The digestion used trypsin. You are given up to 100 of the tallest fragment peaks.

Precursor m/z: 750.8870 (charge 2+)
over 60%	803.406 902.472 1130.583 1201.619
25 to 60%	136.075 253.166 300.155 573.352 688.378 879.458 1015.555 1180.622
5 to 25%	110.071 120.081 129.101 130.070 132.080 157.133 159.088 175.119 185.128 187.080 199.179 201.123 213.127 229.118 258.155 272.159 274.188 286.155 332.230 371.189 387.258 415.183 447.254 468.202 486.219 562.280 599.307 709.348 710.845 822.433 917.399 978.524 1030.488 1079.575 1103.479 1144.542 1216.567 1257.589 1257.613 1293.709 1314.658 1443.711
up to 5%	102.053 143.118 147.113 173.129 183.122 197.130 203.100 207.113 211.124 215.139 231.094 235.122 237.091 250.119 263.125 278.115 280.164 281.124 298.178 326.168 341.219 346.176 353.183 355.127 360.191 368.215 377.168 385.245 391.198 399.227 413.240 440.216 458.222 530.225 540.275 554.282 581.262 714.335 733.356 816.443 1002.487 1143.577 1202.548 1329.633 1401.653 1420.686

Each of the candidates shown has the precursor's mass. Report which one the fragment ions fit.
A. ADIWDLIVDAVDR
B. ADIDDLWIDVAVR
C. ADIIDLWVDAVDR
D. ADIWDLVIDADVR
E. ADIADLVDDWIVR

Select E (ADIADLVDDWIVR).

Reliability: confident
Identified fragments: 157.133 internal-IA-CO | 175.119 y1 | 185.128 internal-IA | 201.123 internal-DI-CO | 229.118 internal-DI | 272.159 a3 | 274.188 y2 | 300.155 b3 | 353.183 b4-H2O | 371.189 b4 | 399.227 internal-ADLV | 413.240 internal-IADL | 415.183 internal-DIAD | 458.222 a5 | 486.219 b5 | 530.225 internal-DDWI | 573.352 y4 | 599.307 b6 | 688.378 y5 | 803.406 y6 | 902.472 y7 | 1015.555 y8 | 1130.583 y9 | 1201.619 y10
Further peaks fit a co-eluting peptide: VWLSFTHDTDILNYLTTVGLFDDGKK (4+, m/z 750.38): 147.113 y1 | 286.155 b2 | 332.230 y3 | 447.254 y4 | 562.280 y5 | 709.348 y6 | 822.433 y7 | 879.458 y8 | 978.524 y9 | 1079.575 y10 | 1180.622 y11 | 1202.548 b10 | 1293.709 y12